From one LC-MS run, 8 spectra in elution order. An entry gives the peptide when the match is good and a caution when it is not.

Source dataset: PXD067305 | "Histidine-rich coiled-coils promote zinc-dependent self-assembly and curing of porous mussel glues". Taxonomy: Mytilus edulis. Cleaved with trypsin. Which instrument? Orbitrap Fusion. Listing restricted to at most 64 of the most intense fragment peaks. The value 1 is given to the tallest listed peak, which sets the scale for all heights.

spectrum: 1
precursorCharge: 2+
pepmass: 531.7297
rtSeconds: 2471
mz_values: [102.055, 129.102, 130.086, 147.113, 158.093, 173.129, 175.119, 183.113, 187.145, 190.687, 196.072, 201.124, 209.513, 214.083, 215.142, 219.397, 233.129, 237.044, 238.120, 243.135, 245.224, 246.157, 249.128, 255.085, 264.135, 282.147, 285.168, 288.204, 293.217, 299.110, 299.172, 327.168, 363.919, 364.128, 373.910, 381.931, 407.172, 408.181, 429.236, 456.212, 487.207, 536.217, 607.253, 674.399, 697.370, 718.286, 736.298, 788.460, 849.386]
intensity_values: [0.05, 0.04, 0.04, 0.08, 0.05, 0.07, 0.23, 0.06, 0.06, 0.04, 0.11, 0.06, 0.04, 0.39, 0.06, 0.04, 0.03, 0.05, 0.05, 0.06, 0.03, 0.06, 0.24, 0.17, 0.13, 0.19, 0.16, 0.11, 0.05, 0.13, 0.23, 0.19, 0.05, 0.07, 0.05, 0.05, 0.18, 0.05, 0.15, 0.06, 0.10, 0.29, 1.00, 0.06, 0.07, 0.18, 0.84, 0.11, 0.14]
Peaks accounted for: 175.119 [y1+ +R]; 246.157 [y2+ +A]; 407.172 [y3+ +C(cm)]; 536.217 [y4+ +E]; 607.253 [y5+ +A]; 736.298 [y6+ +E]; 849.386 [y7+ +L]; 214.083 [b2+ +(fo)-AN]; 327.168 [b3+ +L]; 456.212 [b4+ +E]; 158.093 [y1-NH3+]; 718.286 [y6-H2O+]; 196.072 [b2-H2O+]; 299.172 [a3+]; 215.142 [internal-LE-CO]; 243.135 [internal-LE]; 102.055 [imm E]
Ranking:
1. (fo)-ANLEAEC(cm)AR (confidence 0.90)
Calculated monoisotopic mass: 1061.4448 Da | Mass error: +0.1 ppm | Share of listed intensity explained: 61% | Backbone bonds with an ion: 7 of 8 | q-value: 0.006

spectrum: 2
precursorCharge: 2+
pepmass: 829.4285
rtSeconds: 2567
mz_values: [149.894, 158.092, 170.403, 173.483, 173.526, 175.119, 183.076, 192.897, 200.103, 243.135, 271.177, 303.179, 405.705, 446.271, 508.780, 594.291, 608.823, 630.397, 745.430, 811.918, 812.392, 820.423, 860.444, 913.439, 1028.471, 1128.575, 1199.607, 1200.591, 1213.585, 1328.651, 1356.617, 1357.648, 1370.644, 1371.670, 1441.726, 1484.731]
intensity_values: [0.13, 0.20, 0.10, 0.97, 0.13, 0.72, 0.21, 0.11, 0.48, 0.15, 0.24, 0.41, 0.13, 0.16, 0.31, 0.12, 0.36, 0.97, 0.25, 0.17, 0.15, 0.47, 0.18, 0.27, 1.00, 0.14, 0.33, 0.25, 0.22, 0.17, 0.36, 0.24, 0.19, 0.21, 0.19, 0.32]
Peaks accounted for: 175.119 [y1+ +R]; 446.271 [y4+ +SAL]; 630.397 [y6+ +LA]; 745.430 [y7+ +N(deam)]; 860.444 [y8+ +D]; 508.780 [y9++ +R]; 608.823 [y11++ +AE]; 200.103 [b2+ +AQ]; 913.439 [b8+]; 1028.471 [b9+ +N(deam)]; 1370.644 [b13+]; 158.092 [y1-NH3+]; 271.177 [y2-NH3+]; 1128.575 [y10-NH3+]; 1199.607 [y11-NH3+]; 1328.651 [y12-NH3+]; 1441.726 [y13-NH3+]; 183.076 [b2-NH3+]; 820.423 [precursor-H2O++]; 243.135 [internal-LE]
Ranking:
1. AQLEAERDN(deam)LASALR (confidence 0.99)
Calculated monoisotopic mass: 1656.8431 Da | Mass error: -0.4 ppm | Share of listed intensity explained: 64% | Backbone bonds with an ion: 9 of 14 | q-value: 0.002

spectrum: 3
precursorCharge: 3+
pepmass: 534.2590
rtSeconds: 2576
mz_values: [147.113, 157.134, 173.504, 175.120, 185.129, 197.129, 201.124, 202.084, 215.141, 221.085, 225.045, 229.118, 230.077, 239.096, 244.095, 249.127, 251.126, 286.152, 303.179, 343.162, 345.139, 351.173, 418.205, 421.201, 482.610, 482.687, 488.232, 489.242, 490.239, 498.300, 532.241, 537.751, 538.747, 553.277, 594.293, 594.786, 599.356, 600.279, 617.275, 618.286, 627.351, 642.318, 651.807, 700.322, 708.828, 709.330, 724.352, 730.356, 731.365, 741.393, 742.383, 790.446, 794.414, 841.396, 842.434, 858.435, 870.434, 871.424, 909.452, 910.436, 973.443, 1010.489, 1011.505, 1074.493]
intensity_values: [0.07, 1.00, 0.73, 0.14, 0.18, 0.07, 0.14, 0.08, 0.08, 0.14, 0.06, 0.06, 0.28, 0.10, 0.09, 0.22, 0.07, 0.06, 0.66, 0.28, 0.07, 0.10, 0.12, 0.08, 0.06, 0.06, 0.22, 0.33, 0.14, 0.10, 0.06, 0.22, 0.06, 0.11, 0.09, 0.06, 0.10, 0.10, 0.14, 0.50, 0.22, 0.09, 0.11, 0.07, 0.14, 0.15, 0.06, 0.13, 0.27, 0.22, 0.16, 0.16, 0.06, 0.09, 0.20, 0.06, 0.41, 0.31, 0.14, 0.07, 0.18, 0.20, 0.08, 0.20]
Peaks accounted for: 147.113 [y1+ +K]; 351.173 [y3+ +M(ox)G]; 488.232 [y4+ +H]; 617.275 [y5+ +E]; 730.356 [y6+ +L]; 973.443 [y8+ +DQ]; 1074.493 [y9+ +T]; 537.751 [y9++]; 594.293 [y10++ +L]; 651.807 [y11++ +D]; 708.828 [y12++ +N]; 185.129 [b2+ +AL]; 871.424 [b8+]; 553.277 [y5-CH4SO+]; 794.414 [y7-CH4SO+]; 841.396 [y7-NH3+]; 421.201 [y7-NH3++]; 909.452 [y8-CH4SO+]; 700.322 [y12-NH3++]; 157.134 [a2+]; 343.162 [internal-LND]; 709.330 [y12++ iso1]
Ranking:
1. ALNDLTDQLEHM(ox)GK (confidence 0.99)
Calculated monoisotopic mass: 1599.7563 Da | Mass error: -0.7 ppm | Share of listed intensity explained: 37% | Backbone bonds with an ion: 10 of 13 | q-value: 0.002

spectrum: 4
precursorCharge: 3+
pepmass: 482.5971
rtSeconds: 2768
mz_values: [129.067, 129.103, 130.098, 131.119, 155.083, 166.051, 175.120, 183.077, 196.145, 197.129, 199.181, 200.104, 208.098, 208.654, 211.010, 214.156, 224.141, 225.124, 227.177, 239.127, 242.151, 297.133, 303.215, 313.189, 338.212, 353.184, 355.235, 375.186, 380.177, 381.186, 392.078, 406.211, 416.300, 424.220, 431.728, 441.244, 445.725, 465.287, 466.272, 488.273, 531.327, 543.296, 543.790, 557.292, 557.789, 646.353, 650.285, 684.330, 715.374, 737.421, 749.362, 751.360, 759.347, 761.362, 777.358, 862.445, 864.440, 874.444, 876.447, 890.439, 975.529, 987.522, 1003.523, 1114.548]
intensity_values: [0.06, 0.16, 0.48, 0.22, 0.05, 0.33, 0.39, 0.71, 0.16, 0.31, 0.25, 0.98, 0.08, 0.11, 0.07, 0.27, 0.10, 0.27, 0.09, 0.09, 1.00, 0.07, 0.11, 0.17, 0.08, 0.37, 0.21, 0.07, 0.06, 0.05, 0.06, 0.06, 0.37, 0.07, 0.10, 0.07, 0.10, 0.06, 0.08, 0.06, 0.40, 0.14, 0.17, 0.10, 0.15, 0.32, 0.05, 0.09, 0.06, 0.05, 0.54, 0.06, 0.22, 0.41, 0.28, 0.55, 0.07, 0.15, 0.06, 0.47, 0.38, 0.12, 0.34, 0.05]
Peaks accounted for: 175.120 [y1+ +R]; 862.445 [y7+]; 431.728 [y7++]; 975.529 [y8+ +I]; 488.273 [y8++]; 242.151 [b2+ +QL]; 355.235 [b3+ +L]; 208.098 [y3-NH3++]; 224.141 [b2-H2O+]; 225.124 [b2-NH3+]; 338.212 [b3-NH3+]; 214.156 [a2+]
Ranking:
1. QLLDITSKNQER via the M+1 peak (confidence 0.65)

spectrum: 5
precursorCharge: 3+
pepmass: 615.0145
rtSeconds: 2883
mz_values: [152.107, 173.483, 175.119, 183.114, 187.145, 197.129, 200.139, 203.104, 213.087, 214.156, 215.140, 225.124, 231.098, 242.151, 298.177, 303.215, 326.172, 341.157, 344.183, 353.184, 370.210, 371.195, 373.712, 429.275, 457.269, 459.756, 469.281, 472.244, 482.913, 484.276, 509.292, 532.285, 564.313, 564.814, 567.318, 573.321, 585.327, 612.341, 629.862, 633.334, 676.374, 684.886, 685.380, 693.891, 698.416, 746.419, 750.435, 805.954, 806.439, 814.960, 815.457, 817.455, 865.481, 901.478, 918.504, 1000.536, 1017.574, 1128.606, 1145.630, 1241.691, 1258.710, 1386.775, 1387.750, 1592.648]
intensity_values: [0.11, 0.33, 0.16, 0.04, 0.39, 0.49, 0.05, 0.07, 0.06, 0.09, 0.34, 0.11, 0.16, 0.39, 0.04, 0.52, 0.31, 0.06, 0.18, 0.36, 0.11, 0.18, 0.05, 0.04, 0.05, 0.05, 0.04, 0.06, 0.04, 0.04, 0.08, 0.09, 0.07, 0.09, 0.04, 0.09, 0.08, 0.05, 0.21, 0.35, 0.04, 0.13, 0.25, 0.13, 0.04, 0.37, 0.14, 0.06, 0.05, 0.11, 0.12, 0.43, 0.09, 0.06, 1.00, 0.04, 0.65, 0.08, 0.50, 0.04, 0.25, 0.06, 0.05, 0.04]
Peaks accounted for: -
Ranking: no peptide assigned

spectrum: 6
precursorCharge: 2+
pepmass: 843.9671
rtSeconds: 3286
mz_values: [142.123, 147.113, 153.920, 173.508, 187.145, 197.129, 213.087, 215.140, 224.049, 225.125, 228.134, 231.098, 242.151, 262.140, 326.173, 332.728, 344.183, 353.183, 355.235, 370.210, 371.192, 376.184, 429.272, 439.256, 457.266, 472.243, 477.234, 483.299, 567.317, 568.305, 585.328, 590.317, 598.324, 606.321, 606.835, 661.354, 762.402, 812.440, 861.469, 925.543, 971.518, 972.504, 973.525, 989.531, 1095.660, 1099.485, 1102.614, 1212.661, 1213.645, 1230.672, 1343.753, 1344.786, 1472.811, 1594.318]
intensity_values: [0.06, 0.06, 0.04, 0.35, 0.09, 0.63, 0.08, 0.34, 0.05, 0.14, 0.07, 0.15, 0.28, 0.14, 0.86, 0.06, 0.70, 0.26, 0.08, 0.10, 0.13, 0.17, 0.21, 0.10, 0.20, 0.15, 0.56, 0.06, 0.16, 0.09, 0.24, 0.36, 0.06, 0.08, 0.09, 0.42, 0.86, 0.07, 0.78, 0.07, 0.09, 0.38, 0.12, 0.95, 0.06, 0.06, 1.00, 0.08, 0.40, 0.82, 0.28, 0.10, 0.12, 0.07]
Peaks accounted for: -
Ranking: unidentified

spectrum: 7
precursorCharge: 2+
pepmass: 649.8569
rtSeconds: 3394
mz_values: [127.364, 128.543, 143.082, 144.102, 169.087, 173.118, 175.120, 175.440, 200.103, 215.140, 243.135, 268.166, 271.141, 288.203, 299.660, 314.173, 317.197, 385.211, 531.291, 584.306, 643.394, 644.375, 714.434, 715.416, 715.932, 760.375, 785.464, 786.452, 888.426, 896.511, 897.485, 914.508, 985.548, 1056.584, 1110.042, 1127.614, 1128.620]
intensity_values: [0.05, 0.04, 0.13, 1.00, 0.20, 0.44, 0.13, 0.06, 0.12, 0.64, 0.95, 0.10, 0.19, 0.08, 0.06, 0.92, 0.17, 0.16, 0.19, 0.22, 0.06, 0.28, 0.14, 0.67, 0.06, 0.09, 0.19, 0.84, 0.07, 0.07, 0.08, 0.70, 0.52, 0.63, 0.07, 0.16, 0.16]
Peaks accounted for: 175.120 [y1+ +R]; 288.203 [y2+ +L]; 985.548 [y9+]; 1056.584 [y10+ +A]; 243.135 [b2+ +IE]; 314.173 [b3+ +A]; 584.306 [y11-H2O++]; 215.140 [a2+]
Ranking:
1. IEAKVN(deam)SGPNLR (confidence 0.30)
2. IEAKVNSGPN(deam)LR (confidence 0.20)
These differ only in where the modification sits.

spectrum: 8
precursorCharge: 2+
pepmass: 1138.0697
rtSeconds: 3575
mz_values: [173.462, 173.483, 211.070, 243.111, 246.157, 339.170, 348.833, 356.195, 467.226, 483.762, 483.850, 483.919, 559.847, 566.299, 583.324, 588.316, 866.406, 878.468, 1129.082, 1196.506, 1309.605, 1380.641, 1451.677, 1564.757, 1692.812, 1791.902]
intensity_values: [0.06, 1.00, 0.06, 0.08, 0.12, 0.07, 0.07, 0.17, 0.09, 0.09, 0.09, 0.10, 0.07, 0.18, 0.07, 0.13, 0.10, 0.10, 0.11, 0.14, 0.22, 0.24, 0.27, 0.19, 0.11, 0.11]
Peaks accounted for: 246.157 [y2+ +AR]; 588.316 [y5+ +NLN(deam)]; 866.406 [y7+ +YD]; 1196.506 [y10+ +QSD]; 1309.605 [y11+ +I]; 1380.641 [y12+ +A]; 1451.677 [y13+ +A]; 1564.757 [y14+ +L]; 1692.812 [y15+ +Q]; 1791.902 [y16+ +V]; 243.111 [b2+ +QN]; 356.195 [b3+ +L]; 583.324 [b5+ +QV]; 339.170 [b3-NH3+]; 467.226 [b4-NH3+]; 566.299 [b5-NH3+]; 878.468 [b8-NH3+]; 1129.082 [precursor-H2O++]
Ranking:
1. QNLQVQLAAIQSDYDNLN(deam)AR (confidence 0.60)
2. QNLQVQLAAIQSDYDN(deam)LNAR (confidence 0.40)
These differ only in where the modification sits.